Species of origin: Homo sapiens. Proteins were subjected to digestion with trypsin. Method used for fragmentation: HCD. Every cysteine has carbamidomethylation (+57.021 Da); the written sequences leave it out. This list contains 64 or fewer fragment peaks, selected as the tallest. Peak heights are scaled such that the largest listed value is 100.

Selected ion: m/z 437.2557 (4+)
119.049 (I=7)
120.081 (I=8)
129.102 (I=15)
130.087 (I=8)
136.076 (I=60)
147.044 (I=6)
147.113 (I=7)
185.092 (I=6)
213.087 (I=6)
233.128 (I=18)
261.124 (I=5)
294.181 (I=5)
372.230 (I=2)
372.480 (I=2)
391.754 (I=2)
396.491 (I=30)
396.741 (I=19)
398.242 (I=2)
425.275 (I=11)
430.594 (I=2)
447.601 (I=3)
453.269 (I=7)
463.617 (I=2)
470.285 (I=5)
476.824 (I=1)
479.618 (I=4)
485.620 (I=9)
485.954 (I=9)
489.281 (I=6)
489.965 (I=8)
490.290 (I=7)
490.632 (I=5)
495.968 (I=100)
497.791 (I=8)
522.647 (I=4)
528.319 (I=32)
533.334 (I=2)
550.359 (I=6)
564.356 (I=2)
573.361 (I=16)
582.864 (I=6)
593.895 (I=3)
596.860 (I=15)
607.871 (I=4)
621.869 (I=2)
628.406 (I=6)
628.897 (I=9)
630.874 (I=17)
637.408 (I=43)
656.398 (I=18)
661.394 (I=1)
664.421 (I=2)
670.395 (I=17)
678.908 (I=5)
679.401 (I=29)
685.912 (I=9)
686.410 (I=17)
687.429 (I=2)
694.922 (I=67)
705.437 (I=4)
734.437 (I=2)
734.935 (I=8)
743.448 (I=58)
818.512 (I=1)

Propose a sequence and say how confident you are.
YPPDSVRLLGRVVFK
Probability correct: 0.99

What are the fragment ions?
- y1, 147.11
- y2, 294.18
- y6, 705.44
- y10(2+), 593.90
- y11(2+), 637.41
- y11(3+), 425.28
- y12(2+), 694.92
- y12(3+), 463.62
- y13(2+), 743.45
- y13(3+), 495.97
- y13(4+), 372.23
- y14(3+), 528.32
- y14(4+), 396.49
- b2, 261.12
- y1-H2O, 129.10
- y1-NH3, 130.09
- y11-H2O(2+), 628.41
- y11-NH3(2+), 628.90
- y12-H2O(2+), 685.91
- y12-NH3(2+), 686.41
- y13-H2O(2+), 734.44
- y13-NH3(2+), 734.94
- a2, 233.13
- internal PD-CO, 185.09
- internal PD, 213.09
- F immonium, 120.08
- Y immonium, 136.08
- y13(4+) 13C, 372.48
- y14(4+) 13C, 396.74